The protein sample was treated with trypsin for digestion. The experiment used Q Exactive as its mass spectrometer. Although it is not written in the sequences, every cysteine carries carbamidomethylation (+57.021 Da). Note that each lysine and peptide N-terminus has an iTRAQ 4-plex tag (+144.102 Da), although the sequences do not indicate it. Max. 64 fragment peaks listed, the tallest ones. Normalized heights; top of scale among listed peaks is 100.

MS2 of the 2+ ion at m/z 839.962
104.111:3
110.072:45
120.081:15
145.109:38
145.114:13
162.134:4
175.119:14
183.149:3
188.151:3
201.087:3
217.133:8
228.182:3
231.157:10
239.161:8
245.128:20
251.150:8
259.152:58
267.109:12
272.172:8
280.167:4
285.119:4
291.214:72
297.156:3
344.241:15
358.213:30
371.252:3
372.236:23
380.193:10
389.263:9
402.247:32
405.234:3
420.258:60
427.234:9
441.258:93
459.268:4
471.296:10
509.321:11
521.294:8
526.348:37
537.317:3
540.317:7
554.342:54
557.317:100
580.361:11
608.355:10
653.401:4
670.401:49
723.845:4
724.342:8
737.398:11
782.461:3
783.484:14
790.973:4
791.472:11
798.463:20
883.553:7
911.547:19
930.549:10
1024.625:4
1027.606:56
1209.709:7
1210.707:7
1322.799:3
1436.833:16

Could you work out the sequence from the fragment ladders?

At charge 2+, a precursor m/z of 839.962 gives a neutral mass of 1677.909 Da.

y series (read from the C-terminus; start 19.018, water plus a proton):
y1 291.214: +272.196 = K(+144.10)
y2 420.258: +129.044 = E
y3 557.317: +137.059 = H
y4 670.401: +113.084 = L/I
y5 783.484: +113.083 = L/I
y6 930.549: +147.065 = F
y7 1027.606: +97.057 = P
The last y ion falls 651.31 short of MH+, which corresponds to unidentified residues

b ions, from the N-terminus, starting at a proton (1.007):
b1 259.152: +258.145 = N with the terminal +144.10
b2 372.236: +113.084 = L/I

b 372.236 plus y 1027.606 differs from the neutral mass plus two protons by 280.08 = unidentified residues

From these steps alone: NL[280.08 Da]PFLLHEK. L stands for leucine or isoleucine, which have the same mass.

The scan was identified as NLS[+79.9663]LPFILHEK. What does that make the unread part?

280.08 Da is S[+79.9663]L, whose residues add up to 280.082.
The whole peptide comes to 1677.910 Da, against 1677.909 measured.

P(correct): 0.99
Assignments: 557.317 -> y_3 | 441.258 -> b_3-H3PO4 | 291.214 -> y_1 | 420.258 -> y_2 | 259.152 -> b_1 | 1027.606 -> y_7 | 554.342 -> b_4-H3PO4 | 670.401 -> y_4 | 110.072 -> H immonium | 145.109 -> intact tag | 402.247 -> y_2-H2O | 358.213 -> int. LPF | 372.236 -> b_2 | 798.463 -> b_6-H3PO4 | 245.128 -> int. PF | 911.547 -> b_7-H3PO4 | 120.081 -> F immonium | 344.241 -> a_2 | 783.484 -> y_5 | 267.109 -> int. HE | 737.398 -> int. PFILHE | 608.355 -> int. PFILH | 930.549 -> y_6 | 380.193 -> int. LHE | 231.157 -> a_1 | 471.296 -> int. LPFI | 251.150 -> int. LH | 217.133 -> int. PF-CO | 1210.707 -> y_9-H3PO4 M+1 | 1209.709 -> y_9-H3PO4 | 1024.625 -> b_8-H3PO4 | 790.973 -> precursor-H3PO4^2 | 1322.799 -> y_10-H3PO4